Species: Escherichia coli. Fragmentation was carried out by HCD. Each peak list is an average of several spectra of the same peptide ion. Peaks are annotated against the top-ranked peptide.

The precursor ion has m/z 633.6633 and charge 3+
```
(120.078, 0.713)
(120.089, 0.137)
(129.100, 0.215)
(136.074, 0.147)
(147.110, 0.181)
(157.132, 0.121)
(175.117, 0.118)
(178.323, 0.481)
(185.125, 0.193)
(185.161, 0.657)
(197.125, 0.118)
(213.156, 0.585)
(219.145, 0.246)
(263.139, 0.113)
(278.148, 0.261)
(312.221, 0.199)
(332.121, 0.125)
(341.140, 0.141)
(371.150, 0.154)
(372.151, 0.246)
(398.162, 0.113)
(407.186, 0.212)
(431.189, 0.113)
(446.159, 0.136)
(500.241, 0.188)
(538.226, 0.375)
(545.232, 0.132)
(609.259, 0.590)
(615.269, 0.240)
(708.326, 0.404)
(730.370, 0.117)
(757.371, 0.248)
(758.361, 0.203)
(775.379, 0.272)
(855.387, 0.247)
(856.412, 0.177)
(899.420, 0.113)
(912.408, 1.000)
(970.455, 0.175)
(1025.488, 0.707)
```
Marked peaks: y1 (147.110); y2 (278.148); y3 (407.186); y4 (538.226); y5 (609.259); y6 (708.326); y7 (855.387); y8 (912.408); y9 (1025.488); b2 (213.156); b3 (312.221); b7 (775.379); y1-H2O (129.100); b7-H2O (757.371); b7-NH3 (758.361); a2 (185.161); int. AME (332.121); int. VAME (431.189); imm. F (120.078)
Potential peptides: {"IVVFN[Deamidated]NSVLGFVAMEMK": "75%", "IVVFNN[Deamidated]SVLGFVAMEMK": "25%"}
Same sequence; the site is what is uncertain.
Protein match: Pyruvate dehydrogenase [ubiquinone] (poxB, P07003); Location: 455-471